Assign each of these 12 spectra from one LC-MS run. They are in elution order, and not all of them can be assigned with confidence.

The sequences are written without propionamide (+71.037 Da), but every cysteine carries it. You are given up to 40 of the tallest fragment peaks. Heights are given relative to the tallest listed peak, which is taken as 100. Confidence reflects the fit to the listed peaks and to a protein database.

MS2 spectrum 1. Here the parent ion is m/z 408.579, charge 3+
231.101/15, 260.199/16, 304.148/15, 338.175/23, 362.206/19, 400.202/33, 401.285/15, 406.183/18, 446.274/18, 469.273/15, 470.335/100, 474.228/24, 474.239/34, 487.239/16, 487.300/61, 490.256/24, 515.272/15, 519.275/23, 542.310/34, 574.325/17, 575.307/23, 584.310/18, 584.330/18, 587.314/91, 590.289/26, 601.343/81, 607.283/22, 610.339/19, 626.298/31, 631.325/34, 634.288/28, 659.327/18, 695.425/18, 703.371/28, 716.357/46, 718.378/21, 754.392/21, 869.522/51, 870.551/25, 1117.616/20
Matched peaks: 260.20 [y2 +LK], 470.34 [y4 +PI], 869.52 [y7 +PCK], 626.30 [b5], 754.39 [b6 +K], 338.18 [b3-NH3], 400.20 [PCK internal], 610.34 [PCKPI internal]
Best match: KPEPCKPILK
Estimated probability: 0.90
Intensity explained: 25%
From protein: Syntaxin-binding protein 5 (STXBP5, Q5T5C0)
Order not shown by the fragments: K1-E3, P4-C5, P7-I8, L9-K10

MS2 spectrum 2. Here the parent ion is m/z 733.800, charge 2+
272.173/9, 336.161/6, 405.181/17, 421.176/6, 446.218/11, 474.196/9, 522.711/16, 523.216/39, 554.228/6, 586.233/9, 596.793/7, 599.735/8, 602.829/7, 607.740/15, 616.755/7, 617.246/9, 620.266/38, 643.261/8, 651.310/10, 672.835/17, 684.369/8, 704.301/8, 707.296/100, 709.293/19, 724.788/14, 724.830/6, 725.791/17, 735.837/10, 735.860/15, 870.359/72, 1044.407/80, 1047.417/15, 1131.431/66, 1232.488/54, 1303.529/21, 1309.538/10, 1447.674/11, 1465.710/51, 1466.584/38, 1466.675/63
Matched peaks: 272.17 [y2 +PR], 446.22 [y3 +C], 620.27 [y4 +C], 707.30 [y5 +S], 870.36 [y6 +Y], 1044.41 [y7 +C], 522.71 [y7++], 1131.43 [y8 +S], 1232.49 [y9 +T], 616.76 [y9++], 1303.53 [y10 +A], 336.16 [b3 +YAT], 607.74 [y9-H2O++], 643.26 [y10-H2O++], 405.18 [b4-H2O], 724.79 [p-H2O++], 1466.58 [p]
Best match: YATSCYSCCPR
Estimated probability: 0.99
Intensity explained: 61%
From protein: Bifunctional coenzyme A synthase (COASY, Q13057)
Order not shown by the fragments: P10-R11

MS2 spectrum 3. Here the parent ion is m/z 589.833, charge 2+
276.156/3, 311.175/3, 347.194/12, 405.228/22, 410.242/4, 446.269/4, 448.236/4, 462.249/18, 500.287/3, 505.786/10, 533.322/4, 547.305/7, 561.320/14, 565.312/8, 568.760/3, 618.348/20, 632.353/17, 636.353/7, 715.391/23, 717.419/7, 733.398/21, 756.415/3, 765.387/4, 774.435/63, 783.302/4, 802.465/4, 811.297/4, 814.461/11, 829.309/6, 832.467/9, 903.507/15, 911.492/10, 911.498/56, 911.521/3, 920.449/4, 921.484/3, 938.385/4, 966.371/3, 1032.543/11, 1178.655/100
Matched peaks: 276.16 [y2 +EK], 347.19 [y3 +A], 448.24 [y4 +T], 547.31 [y5 +V], 632.35 [b5], 832.47 [b7 +VT], 903.51 [b8 +A], 1032.54 [b9 +E], 311.18 [b3-H2O], 814.46 [b7-H2O], 1178.66 [p]
Best match: KAEFRVTAEK
Estimated probability: 0.45
Alternatives: KAEFVRTAEK (prob. 0.30); other (prob. 0.25)

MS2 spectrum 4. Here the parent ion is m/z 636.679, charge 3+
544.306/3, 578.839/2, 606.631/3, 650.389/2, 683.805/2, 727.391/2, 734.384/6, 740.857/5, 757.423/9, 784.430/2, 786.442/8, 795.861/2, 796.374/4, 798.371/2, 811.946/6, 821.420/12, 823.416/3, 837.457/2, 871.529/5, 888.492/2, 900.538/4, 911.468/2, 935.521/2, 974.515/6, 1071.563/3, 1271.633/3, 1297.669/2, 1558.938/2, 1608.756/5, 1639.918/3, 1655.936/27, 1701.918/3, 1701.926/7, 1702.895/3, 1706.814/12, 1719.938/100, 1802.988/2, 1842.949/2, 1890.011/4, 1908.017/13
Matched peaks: 734.38 [y6], 821.42 [y7 +S], 1071.56 [y9 +HL], 811.95 [y14++], 1719.94 [y15 +P], 837.46 [b8], 974.52 [b9 +H], 544.31 [b10++ +L], 757.42 [y7-CH4SO], 1655.94 [y15-CH4SO], 1701.92 [y15-H2O], 1702.90 [y15-NH3], 1802.99 [y16-H2O], 1908.02 [p]
Best match: STPGLRPQHLSGLEM(+15.99)IR
Estimated probability: 0.90
Intensity explained: 68%
From protein: RNA 3'-terminal phosphate cyclase (RTCA, O00442)
Order not shown by the fragments: S1-T2, G4-Q8, G12-R17

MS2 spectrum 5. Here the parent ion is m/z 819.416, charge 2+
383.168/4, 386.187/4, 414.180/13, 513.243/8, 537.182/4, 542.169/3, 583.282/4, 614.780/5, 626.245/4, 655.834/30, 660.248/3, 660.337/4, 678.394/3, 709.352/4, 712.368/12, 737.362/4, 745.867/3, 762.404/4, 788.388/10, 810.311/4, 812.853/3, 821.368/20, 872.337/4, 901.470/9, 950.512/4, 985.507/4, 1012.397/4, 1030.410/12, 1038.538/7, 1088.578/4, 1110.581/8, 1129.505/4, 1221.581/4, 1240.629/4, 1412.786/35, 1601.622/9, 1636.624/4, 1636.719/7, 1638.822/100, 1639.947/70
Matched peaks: 660.34 [y5], 788.39 [y6 +Q], 901.47 [y7 +I], 1038.54 [y8 +H], 655.83 [y11++ +SNA], 712.37 [y12++ +L], 737.36 [b7], 1221.58 [b11], 583.28 [b6-NH3]
Best match: DVLSNAHIQNELER
Estimated probability: 0.99
Intensity explained: 19%
From protein: DNA-directed RNA polymerase II subunit RPB1 (POLR2A, P24928)
Order not shown by the fragments: D1-V2, S4-A6, N10-E11, L12-R14

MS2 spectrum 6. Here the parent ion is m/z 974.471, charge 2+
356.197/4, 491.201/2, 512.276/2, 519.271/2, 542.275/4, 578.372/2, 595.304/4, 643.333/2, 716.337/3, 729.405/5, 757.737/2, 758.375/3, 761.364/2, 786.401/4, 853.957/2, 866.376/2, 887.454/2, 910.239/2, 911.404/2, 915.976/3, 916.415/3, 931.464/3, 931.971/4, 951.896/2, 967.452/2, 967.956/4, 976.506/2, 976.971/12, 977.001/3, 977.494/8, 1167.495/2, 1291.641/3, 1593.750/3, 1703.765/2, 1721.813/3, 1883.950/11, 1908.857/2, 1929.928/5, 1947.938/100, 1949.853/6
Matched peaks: 729.41 [y6], 977.49 [y8 +TM(+15.99)], 1291.64 [y11 +SQV], 356.20 [b3 +VQQ], 542.28 [b4 +W], 1703.77 [y14-NH3], 916.42 [y15-NH3++], 1947.94 [p]
Best match: VQQWDSQVTM(+15.99)GHLFQK
Estimated probability: 0.90
Intensity explained: 56%
From protein: Active breakpoint cluster region-related protein (ABR, Q12979)
Order not shown by the fragments: V1-Q3, S6-V8, T9-M10, G11-K16

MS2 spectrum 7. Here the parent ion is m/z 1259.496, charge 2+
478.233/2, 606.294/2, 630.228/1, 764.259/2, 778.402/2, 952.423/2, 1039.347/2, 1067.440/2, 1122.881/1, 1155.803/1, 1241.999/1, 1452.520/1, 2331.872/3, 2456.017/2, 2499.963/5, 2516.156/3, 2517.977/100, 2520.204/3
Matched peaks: 478.23 [y4], 606.29 [y5 +Q], 952.42 [y8 +CAT], 1067.44 [y9 +D], 630.23 [b6-H2O], 2517.98 [p]
Best match: NADMSEDM(+15.99)QQDAVDCATQAMEK
Estimated probability: 0.45
Alternatives: NADM(+15.99)SEDMQQDAVDCATQAMEK (prob. 0.15); other (prob. 0.40)

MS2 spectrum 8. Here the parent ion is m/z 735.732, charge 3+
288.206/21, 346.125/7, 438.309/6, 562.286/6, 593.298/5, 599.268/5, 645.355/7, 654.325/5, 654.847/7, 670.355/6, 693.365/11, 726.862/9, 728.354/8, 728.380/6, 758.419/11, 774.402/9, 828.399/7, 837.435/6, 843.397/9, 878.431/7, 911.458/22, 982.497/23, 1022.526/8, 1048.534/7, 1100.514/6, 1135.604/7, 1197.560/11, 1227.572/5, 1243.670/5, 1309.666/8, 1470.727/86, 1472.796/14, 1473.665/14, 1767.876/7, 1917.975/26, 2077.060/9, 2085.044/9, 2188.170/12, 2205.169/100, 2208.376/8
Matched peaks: 288.21 [y2 +LR], 645.36 [y5 +EID], 774.40 [y6 +E], 911.46 [y7 +H], 982.50 [y8 +A], 654.85 [y11++ +LNV], 1767.88 [y15], 2077.06 [y18 +PLV], 438.31 [b4], 1917.98 [b17], 2205.17 [p]
Best match: KPLVLCGDLNVAHEEIDLR
Estimated probability: 0.90
Intensity explained: 43%
From protein: DNA repair nuclease/redox regulator APEX1 (APEX1, P27695)
Order not shown by the fragments: P2-V4, L5-D8, L9-V11, E15-D17, L18-R19

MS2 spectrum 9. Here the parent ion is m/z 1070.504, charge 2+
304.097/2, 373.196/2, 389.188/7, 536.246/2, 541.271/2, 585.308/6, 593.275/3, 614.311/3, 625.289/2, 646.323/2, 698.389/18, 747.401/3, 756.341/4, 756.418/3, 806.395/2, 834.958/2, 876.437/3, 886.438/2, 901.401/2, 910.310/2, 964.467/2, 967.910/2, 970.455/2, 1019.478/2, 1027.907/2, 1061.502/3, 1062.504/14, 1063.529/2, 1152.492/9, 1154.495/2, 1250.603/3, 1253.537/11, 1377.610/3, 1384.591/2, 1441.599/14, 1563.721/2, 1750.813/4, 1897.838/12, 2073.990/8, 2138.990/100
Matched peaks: 536.25 [y4], 593.28 [y5 +G], 756.34 [y6 +Y], 1377.61 [y13], 1563.72 [y15 +SV], 970.46 [y19++], 964.47 [b11], 646.32 [b7-H2O], 1061.50 [p-H2O++]
Best match: ISGATFSVGSGSVYAYGVM(+15.99)DR
Estimated probability: 0.90
Alternatives: LQM(+15.99)PVLGMTPADDFCQGTK selected as M+1 (prob. 0.05)
Intensity explained: 9%
From protein: Proteasome subunit beta type-5 (PSMB5, P28074)
Order not shown by the fragments: I1-S2, G3-F6, S7-V8, G9-G11, S12-A15, V18-R21

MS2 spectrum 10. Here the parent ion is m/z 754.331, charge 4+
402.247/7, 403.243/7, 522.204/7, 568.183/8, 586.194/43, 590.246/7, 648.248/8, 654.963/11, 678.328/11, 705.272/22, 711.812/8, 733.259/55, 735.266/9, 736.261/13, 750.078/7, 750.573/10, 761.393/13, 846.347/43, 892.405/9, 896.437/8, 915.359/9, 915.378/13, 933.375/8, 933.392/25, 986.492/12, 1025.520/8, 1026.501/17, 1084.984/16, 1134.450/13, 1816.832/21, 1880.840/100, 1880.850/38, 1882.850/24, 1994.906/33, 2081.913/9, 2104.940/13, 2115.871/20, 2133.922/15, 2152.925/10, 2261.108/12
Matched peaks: 402.25 [y3 +VQR], 678.33 [y5 +EM(+15.99)], 1025.52 [y8 +SLF], 892.41 [y14++], 1880.84 [y15 +P], 1994.91 [y16 +N], 2081.91 [y17 +S], 1084.98 [y18++ +S], 586.19 [b5], 733.26 [b6 +F], 846.35 [b7 +I], 933.38 [b8 +S], 1134.45 [b10 +SN], 761.39 [y6-CH4SO], 568.18 [b5-H2O], 915.36 [b8-H2O], 705.27 [a6], 750.08 [p-NH3++++], 648.25 [PCNFD internal]
Best match: HGM(+15.99)DEFISSNPCNFDHASLFEM(+15.99)VQR
Estimated probability: 0.90
Intensity explained: 59%
From protein: Calcium-dependent secretion activator 1 (CADPS, Q9ULU8)
Order not shown by the fragments: H1-E5, C12-A17, S18-F20, E21-M22, V23-R25

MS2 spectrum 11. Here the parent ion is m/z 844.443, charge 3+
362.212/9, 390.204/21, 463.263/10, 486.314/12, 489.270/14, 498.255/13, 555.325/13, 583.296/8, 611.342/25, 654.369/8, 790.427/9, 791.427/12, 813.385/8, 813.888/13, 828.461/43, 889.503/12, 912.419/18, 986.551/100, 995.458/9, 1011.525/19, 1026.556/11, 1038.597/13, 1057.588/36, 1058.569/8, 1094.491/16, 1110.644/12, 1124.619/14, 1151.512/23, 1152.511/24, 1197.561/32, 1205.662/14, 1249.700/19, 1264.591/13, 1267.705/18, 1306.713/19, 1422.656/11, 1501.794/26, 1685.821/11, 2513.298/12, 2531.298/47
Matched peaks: 583.30 [y4], 1094.49 [y9], 1151.51 [y10 +G], 1264.59 [y11 +L], 1422.66 [y13 +AS], 828.46 [b8], 463.26 [b9++ +P], 1038.60 [b10 +I], 555.33 [b11++ +A], 1267.71 [b13 +AS], 1685.82 [y16-H2O], 1249.70 [b13-H2O], 2531.30 [p], 1152.51 [y10 isotope]
Best match: KGPLVFGEPIAASLGTDGTHYWSK
Estimated probability: 0.90
Intensity explained: 36%
From protein: Dihydropyrimidinase-related protein 1 (CRMP1, Q14194)
Order not shown by the fragments: K1-E8, A12-S13, T16-H20, Y21-K24

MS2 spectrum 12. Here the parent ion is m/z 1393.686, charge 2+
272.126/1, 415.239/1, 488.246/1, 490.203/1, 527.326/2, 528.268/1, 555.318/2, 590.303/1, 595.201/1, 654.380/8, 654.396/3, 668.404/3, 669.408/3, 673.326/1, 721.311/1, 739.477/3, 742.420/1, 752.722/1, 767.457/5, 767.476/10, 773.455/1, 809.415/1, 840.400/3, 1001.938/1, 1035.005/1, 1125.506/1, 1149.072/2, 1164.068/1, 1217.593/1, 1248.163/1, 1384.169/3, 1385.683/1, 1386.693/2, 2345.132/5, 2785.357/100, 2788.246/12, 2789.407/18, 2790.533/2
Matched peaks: 2345.13 [y20], 555.32 [b6], 654.38 [b7 +V], 767.46 [b8 +I], 742.42 [y7-CH4SO], 1001.94 [y17-NH3++], 1164.07 [y20-H2O++], 739.48 [a8]
Best match: AGDVVLVIPFQNPEEQDEGWLM(+15.99)GVK
Estimated probability: 0.60
Alternatives: other (prob. 0.40)

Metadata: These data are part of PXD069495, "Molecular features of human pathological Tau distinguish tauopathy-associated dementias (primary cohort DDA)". The sample was obtained from Homo sapiens. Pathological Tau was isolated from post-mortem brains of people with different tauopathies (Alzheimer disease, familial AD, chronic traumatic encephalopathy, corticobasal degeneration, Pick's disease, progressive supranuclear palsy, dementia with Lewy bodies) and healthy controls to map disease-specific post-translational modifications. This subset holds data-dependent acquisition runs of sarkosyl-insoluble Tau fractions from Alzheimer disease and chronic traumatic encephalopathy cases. Enzyme used for proteolysis: trypsin. MS used: timsTOF Pro.